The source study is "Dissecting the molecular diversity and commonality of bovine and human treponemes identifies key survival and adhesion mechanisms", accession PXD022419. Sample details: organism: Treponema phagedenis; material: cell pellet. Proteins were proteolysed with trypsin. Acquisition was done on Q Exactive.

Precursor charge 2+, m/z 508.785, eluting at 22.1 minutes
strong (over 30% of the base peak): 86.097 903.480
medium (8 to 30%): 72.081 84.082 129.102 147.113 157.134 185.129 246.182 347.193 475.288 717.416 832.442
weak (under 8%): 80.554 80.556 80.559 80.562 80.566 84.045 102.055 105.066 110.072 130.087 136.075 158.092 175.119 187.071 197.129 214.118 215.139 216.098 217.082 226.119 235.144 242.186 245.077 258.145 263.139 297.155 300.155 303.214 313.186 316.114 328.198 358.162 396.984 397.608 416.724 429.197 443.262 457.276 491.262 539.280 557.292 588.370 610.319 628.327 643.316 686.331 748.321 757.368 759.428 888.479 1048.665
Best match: IADELKAEK
Match confidence: 0.99
Formula: C44H77N11O16
Share of listed intensity explained: 72%
Bond coverage: 7 of 8
Observed mass: 1015.555 Da
Matched peaks:
ion	m/z
imm. E-H2O	84.05
imm. K-NH3	84.08
imm. L/I	86.10
imm. E	102.06
y1-H2O+	129.10
y1-NH3+	130.09
y1+	147.11
a2+	157.13
b2+	185.13
int(AD)	187.07
int(DE-CO)	217.08
int(LK)	242.19
int(DE)	245.08
y2-H2O+	258.15
b3+	300.16
int(ADE)	316.11
y3+	347.19
int(DEL)	358.16
y7++	416.72
b4+	429.20
y4-H2O+	457.28
y4+	475.29
y5+	588.37
y6+	717.42
y7+	832.44
y8+	903.48